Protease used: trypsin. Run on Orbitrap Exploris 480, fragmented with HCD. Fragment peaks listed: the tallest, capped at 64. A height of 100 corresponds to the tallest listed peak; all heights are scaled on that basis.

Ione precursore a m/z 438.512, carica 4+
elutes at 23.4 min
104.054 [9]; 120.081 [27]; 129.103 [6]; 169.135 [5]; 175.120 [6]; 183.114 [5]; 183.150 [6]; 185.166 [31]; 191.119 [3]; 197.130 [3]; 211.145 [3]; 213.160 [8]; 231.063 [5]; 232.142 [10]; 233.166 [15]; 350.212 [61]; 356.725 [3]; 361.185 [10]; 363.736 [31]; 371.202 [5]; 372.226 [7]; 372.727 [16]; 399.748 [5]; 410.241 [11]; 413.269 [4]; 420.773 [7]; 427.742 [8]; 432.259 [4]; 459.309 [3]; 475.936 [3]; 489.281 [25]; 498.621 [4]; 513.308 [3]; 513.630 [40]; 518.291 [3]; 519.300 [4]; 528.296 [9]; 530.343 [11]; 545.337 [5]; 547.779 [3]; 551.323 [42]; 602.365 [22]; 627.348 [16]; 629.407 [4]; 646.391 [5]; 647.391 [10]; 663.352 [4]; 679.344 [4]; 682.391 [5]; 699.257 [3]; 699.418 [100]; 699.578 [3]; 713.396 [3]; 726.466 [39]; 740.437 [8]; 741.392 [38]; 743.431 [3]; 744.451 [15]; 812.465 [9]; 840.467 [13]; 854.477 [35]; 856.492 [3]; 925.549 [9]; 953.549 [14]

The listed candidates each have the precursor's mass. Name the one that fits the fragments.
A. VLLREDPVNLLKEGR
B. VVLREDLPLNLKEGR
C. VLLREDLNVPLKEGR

Best fit: C
b and y ions that find a matching peak: 11 for A, 7 for B and 15 for C.

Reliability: 0.98
Fragment matches:
  169.135 VP-28 internal
  175.120 y(1)
  183.150 PL-28 internal
  185.166 a(2)
  197.130 VP internal
  211.145 PL internal
  213.160 b(2)
  232.142 y(2)
  233.166 b(4)-17^2+
  350.212 y(6)^2+
  361.185 y(3)
  399.748 y(7)^2+
  475.936 y(12)^3+
  489.281 y(4)
  513.308 y(9)^2+
  513.630 y(13)^3+
  518.291 b(9)-17^2+
  551.323 y(14)^3+
  602.365 y(5)
  682.391 y(6)-17
  699.418 y(6)
  713.396 y(12)^2+
  925.549 a(8)
  953.549 b(8)